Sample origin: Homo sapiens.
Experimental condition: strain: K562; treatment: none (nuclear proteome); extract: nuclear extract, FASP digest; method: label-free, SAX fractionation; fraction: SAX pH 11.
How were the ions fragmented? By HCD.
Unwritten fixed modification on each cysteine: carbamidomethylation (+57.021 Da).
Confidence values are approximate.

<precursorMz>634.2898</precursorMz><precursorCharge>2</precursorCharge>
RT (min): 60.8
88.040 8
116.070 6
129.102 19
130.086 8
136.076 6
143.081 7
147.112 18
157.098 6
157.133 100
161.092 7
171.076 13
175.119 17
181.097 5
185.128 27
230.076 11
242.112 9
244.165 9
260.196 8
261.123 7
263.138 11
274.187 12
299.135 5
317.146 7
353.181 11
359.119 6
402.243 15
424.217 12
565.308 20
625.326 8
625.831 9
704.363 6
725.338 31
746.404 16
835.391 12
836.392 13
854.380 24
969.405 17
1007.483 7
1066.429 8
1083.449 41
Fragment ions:
mz,ion
175.119,y1
274.187,y2
402.243,y3
565.308,y4
725.338,y5
854.380,y6
969.405,y7
1083.449,y8
185.128,b2
1066.429,y8-NH3
157.133,a2
230.076,internal ND
359.119,internal NDE
88.040,imm(D)
136.076,imm(Y)
Peptide call: AINDECYQVR, probability 99%
Modified residues: only the fixed ones
Molecular formula: C52H82N16O19S
Bonds covered: 8 of 9
Protein match: Sister chromatid cohesion protein PDS5 homolog B (PDS5B, Q9NTI5)
Protein positions: 910-919
Precursor neutral mass: 1266.565 Da